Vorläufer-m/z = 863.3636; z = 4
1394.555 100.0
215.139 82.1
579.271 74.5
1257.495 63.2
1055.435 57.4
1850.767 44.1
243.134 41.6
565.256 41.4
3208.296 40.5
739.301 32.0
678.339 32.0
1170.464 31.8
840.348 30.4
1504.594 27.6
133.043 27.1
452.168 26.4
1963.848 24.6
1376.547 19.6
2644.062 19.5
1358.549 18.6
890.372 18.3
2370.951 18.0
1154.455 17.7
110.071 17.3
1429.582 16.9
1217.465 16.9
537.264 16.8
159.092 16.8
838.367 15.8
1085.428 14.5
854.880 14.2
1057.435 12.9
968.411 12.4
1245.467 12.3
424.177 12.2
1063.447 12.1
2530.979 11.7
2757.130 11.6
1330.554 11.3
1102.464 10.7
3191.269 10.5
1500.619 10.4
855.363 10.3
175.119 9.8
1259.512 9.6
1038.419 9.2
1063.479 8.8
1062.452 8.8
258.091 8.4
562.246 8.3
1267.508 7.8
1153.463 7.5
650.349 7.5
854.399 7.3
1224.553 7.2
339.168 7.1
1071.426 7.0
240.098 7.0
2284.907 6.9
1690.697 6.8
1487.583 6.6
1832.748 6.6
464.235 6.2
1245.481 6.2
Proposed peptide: IEPC(+57.02)GHLLC(+57.02)SC(+57.02)C(+57.02)LAAWQHSDSQTC(+57.02)PFC(+57.02)R
Confidence in the match: 0.99
Modifications: carbamidomethylation on C4, carbamidomethylation on C9, carbamidomethylation on C11, carbamidomethylation on C12, carbamidomethylation on C24 and carbamidomethylation on C27; Formula: C142H216N44O45S6; Calculated mass: 3449.4290 Da; Error: -1.1 ppm; Explained intensity: 76%; Cleavages seen: 18 of 27; Observed mass: 3449.425 Da
Ion assignments:
175.119: y1+ +R
579.271: y4+ +PFC(+57.02)
739.301: y5+ +C(+57.02)
840.348: y6+ +T
968.411: y7+ +Q
1055.435: y8+ +S
1170.464: y9+ +D
1257.495: y10+ +S
1394.555: y11+ +H
890.372: y14++ +AWQ
1850.767: y15+ +A
1963.848: y16+ +L
1062.452: y17++ +C(+57.02)
2370.951: y19+ +SC(+57.02)
2530.979: y20+ +C(+57.02)
2644.062: y21+ +L
2757.130: y22+ +L
3208.296: y26+
243.134: b2+ +IE
1487.583: b12+
562.246: y4-NH3+
1038.419: y8-NH3+
1376.547: y11-H2O+
1504.594: y12-H2O+
1690.697: y13-H2O+
1832.748: y15-H2O+
3191.269: y26-NH3+
215.139: a2+
258.091: PC(+57.02) internal
452.168: PC(+57.02)GH internal
565.256: PC(+57.02)GHL internal
678.339: PC(+57.02)GHLL internal
110.071: imm. H
133.043: imm. C(cam)
159.092: imm. W

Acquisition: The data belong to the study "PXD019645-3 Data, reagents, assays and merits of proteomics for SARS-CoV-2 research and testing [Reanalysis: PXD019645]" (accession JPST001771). Recorded for this sample: material: cells. The proteins had been digested by trypsin. The spectra were recorded on Orbitrap Fusion Lumos.